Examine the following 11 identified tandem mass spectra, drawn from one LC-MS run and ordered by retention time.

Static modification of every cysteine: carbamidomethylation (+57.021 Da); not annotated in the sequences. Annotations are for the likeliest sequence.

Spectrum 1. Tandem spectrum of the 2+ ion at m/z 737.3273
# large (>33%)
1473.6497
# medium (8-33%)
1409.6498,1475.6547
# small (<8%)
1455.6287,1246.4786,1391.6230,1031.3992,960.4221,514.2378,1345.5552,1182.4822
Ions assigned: 1473.65 parent; 1246.48 y11; 1031.40 y9; 960.42 b9; 514.24 y4; 1345.56 y12; 1182.48 y11-CH4SO
Suggested sequence: KVNTGCNADM(+15.99)GYK
Assignment confidence: 0.90
Lower-ranked matches: none
PTMs: oxidation on M10 | Molecular formula: C59H96N18O22S2 | Species: Chryseobacterium nematophagum

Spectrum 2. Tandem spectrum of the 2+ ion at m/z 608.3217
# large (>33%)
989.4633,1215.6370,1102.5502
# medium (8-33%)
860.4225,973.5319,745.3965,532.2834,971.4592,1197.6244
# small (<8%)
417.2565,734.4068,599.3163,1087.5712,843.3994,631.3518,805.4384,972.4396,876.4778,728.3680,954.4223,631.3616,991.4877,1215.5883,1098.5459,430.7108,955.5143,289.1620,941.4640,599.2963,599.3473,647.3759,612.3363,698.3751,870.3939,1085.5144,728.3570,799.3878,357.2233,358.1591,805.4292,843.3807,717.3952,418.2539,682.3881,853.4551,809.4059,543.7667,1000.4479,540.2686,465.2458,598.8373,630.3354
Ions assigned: 989.46 y8; 1215.64 parent; 1102.55 y9; 860.42 y7; 745.40 y6; 532.28 y4; 971.46 y8-H2O; 417.26 y3; 599.32 parent-H2O++; 843.40 y7-NH3; 631.35 y5; 972.44 y8-NH3; 728.37 y6-NH3; 430.71 y7++; 289.16 y2; 1085.51 y9-NH3; 799.39 b7; 358.16 int. IED
Suggested sequence: IIEDNVDKNR
Assignment confidence: 0.99
Lower-ranked matches: none
PTMs: none | Molecular formula: C50H86N16O19 | Species: Chryseobacterium nematophagum

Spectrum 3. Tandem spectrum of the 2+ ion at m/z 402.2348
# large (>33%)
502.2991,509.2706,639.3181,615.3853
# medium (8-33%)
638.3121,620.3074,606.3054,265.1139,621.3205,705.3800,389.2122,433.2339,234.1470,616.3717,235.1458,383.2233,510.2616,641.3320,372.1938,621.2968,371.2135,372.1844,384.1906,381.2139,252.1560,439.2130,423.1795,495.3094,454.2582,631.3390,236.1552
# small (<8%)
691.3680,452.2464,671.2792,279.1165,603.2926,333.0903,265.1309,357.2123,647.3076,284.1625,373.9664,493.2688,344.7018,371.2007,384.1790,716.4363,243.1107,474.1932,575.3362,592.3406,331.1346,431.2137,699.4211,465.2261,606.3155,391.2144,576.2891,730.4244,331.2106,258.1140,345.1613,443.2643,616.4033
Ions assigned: 502.30 y4; 615.39 y5; 389.21 y3; 372.18 y3-NH3; 284.16 b3-H2O; 371.20 y3-H2O; 716.44 y6
Suggested sequence: STILQNK
Assignment confidence: 0.99
Lower-ranked matches: none
PTMs: none | Molecular formula: C34H62N10O12

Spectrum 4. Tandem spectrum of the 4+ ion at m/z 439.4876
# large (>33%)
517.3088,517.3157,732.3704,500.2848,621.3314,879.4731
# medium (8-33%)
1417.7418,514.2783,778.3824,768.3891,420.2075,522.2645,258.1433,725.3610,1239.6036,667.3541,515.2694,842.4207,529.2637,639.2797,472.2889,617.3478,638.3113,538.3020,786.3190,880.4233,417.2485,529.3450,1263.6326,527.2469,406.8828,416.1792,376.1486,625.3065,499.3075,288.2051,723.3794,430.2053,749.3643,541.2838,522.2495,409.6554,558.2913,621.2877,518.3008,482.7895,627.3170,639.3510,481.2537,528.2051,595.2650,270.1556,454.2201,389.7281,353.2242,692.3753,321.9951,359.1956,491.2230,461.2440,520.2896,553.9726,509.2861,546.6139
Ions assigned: 732.37 y6; 621.33 b6-H2O; 1417.74 y13; 514.28 y9-H2O++; 258.14 y2-H2O; 617.35 y5; 538.30 b5; 627.32 b12++; 639.35 b6; 692.38 b7-H2O; 520.29 b5-H2O
Suggested sequence: VTHSLTAQGKDDLIEK
Assignment confidence: 0.90
Lower-ranked matches: none
PTMs: none | Molecular formula: C75H127N21O27

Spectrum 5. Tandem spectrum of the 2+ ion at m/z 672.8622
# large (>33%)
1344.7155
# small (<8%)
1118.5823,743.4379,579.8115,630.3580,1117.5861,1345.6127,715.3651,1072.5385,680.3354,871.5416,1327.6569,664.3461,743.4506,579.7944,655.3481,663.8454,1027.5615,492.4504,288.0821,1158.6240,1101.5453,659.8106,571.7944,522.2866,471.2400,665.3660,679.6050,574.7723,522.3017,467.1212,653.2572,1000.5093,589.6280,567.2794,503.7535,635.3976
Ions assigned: 1344.72 parent; 743.44 y6; 579.81 y10++; 630.36 y5; 715.37 b7; 871.54 y7; 664.35 parent-NH3++; 1158.62 y10; 522.30 y9++
Suggested sequence: SVDGDKINLEVR
Assignment confidence: 0.90
Lower-ranked matches: none
PTMs: none | Molecular formula: C56H97N17O21 | Species: Chryseobacterium nematophagum

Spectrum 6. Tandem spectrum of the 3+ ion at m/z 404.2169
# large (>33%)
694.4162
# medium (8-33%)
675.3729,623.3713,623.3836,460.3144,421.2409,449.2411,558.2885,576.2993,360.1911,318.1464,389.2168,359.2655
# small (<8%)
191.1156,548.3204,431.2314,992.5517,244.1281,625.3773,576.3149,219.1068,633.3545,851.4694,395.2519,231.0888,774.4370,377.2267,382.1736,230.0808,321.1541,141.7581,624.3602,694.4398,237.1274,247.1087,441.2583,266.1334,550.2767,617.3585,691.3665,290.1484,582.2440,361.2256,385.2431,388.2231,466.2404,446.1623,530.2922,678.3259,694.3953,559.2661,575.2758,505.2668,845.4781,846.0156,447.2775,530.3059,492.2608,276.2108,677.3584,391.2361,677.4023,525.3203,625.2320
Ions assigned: 675.37 y6; 558.29 y5-H2O; 576.30 y5; 191.12 a2; 992.55 y9; 774.44 y7; 617.36 b6-H2O; 559.27 y5-NH3; 845.48 y8
Suggested sequence: FAFAVVEGDKK
Assignment confidence: 0.90
Lower-ranked matches: none
PTMs: none | Molecular formula: C57H87N13O16

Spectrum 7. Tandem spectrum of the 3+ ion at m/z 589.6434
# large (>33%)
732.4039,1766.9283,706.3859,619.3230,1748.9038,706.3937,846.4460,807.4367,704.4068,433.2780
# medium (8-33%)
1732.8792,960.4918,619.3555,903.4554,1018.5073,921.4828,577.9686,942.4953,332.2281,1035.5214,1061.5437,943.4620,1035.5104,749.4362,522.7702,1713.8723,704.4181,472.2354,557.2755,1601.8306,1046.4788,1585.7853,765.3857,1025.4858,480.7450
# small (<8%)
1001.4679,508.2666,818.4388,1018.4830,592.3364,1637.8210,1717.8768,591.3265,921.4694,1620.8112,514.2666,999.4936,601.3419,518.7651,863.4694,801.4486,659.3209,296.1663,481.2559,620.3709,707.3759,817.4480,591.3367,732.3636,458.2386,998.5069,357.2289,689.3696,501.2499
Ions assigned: 732.40 b6; 1766.93 parent; 706.39 y6; 619.32 b5; 846.45 b7; 807.44 y7; 704.41 a6; 433.28 y4; 960.49 b8; 619.36 y5; 903.46 y8-H2O; 1018.51 y9-NH3; 921.48 y8; 942.50 b8-H2O; 332.23 y3; 1035.52 y9; 1061.54 b9; 943.46 b8-NH3; 472.24 b8-NH3++; 480.75 b8++; 591.33 a5; 1620.81 b14; 601.34 y5-H2O; 659.32 b11-NH3++; 357.23 b3; 689.37 y6-NH3
Suggested sequence: SLRDFINNTSWTGKK
Assignment confidence: 0.99
Lower-ranked matches: none
PTMs: none | Molecular formula: C78H123N23O24

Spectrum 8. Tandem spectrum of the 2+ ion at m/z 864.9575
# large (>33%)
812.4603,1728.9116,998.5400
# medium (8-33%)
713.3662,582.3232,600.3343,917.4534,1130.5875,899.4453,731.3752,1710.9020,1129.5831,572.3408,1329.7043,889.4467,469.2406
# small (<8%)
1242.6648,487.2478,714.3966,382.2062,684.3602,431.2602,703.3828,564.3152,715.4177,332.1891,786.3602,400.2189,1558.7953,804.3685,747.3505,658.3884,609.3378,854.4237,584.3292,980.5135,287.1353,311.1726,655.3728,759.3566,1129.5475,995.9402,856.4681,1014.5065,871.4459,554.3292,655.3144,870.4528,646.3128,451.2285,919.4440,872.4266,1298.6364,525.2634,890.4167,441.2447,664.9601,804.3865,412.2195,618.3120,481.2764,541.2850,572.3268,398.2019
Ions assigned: 812.46 y8; 1728.91 parent; 998.54 y9; 713.37 b8-H2O; 582.32 b7-H2O; 600.33 b7; 917.45 b9; 1130.59 y10 iso1; 899.45 b9-H2O; 731.38 b8; 1129.58 y10; 572.34 a7; 1329.70 y12; 469.24 b6-H2O; 1242.66 y11; 487.25 b6; 382.21 b5-H2O; 431.26 y4; 703.38 a8; 332.19 y3; 400.22 b5; 1558.80 y15; 658.39 y6; 609.34 int. PGNIVQ; 287.14 int. GTGA; 311.17 b4-H2O; 1014.51 b10; 481.28 int. PGNIV
Suggested sequence: LGTGASLMWPGNIVQGK
Assignment confidence: 0.99
Lower-ranked matches: none
PTMs: none | Molecular formula: C77H125N21O22S

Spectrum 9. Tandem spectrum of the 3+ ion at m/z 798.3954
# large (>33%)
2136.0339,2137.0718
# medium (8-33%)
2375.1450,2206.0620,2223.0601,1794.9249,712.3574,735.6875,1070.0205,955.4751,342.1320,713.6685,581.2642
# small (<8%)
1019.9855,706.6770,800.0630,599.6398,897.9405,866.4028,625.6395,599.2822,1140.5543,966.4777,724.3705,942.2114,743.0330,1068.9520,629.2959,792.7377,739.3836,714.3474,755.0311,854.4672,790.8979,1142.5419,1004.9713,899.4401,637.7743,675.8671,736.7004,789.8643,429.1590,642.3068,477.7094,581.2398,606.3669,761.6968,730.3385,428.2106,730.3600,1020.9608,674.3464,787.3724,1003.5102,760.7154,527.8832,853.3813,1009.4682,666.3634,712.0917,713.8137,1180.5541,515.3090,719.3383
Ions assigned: 2136.03 y19; 2206.06 y20-NH3; 2223.06 y20; 1794.92 y16; 955.48 y17++; 342.13 int. PED; 581.26 b6-H2O; 1019.99 y18++; 897.94 y16++; 1140.55 y21++; 966.48 y8; 666.36 y12-H2O++
Suggested sequence: IGSPEDPSNFVNAVIDKNSFDK
Assignment confidence: 0.90
Lower-ranked matches: none
PTMs: none | Molecular formula: C105H161N27O37 | Species: Chryseobacterium nematophagum

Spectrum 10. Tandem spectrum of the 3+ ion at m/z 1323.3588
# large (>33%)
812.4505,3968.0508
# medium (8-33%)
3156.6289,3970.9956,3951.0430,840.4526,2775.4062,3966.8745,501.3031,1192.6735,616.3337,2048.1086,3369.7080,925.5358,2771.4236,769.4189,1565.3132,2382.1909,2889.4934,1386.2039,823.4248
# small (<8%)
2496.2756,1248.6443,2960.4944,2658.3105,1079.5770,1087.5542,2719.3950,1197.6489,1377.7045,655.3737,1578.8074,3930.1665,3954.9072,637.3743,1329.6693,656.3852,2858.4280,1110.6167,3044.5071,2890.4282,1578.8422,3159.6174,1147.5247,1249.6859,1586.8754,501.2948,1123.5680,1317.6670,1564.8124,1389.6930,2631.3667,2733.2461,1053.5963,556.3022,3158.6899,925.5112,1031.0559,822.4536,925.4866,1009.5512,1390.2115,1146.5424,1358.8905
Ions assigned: 812.45 y8; 3968.05 parent; 3156.63 b31; 840.45 b8; 501.30 y5; 1192.67 b12; 616.33 y6; 925.54 y9; 2771.42 b27; 769.42 b7; 1565.31 y31++ iso1; 2382.19 b24; 2889.49 y28; 823.42 b8-NH3; 2960.49 y29; 2658.31 b26; 1079.58 b11; 2719.40 y26; 1197.65 y12; 655.37 b6; 637.37 b6-H2O; 2858.43 b28; 1110.62 y11; 1578.84 b16-H2O; 1249.69 b13; 1586.88 y15; 1317.67 parent-NH3+++; 1564.81 y31++; 1053.60 y10; 556.30 b5; 822.45 b8-H2O
Suggested sequence: NIINTVNAPAAIGPYSQANMANGVLYISGQIPVDPVTGK
Assignment confidence: 0.90
Lower-ranked matches: none
PTMs: none | Molecular formula: C176H283N47O55S | Species: Chryseobacterium nematophagum

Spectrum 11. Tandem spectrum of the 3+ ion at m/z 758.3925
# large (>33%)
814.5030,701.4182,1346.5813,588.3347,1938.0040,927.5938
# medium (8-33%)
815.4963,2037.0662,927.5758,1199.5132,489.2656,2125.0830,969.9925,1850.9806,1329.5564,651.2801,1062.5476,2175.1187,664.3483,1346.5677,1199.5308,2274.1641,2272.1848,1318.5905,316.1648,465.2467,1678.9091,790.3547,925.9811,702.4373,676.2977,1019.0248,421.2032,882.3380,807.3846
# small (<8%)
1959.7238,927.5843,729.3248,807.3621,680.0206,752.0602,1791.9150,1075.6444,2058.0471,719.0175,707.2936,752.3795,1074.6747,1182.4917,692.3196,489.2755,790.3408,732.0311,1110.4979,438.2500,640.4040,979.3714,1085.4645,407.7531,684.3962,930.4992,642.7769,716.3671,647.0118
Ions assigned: 814.50 y7; 701.42 y6; 1346.58 b11; 588.33 y5; 2037.07 y17-H2O; 1199.51 b10; 489.27 y4; 1329.56 b11-NH3; 1318.59 a11; 465.25 b4; 790.35 b7-NH3; 676.30 b6-NH3; 1019.02 y17-H2O++; 807.38 b7; 927.58 y8; 1791.92 y15-NH3; 752.38 parent-H2O+++; 1182.49 b10-NH3; 1085.46 b9; 407.75 y7++; 684.40 y6-NH3
Suggested sequence: FAFVNNNYDNFLLLVDNIK
Assignment confidence: 0.99
Lower-ranked matches: none
PTMs: none | Molecular formula: C107H157N25O30

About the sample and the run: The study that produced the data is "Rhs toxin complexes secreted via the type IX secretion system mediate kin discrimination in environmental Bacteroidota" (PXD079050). Sample from Chryseobacterium nematophagum. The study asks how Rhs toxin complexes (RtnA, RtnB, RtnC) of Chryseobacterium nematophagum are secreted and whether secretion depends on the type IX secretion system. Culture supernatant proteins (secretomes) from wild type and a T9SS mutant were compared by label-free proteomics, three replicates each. The protease here was trypsin. The peptides were measured on timsTOF HT.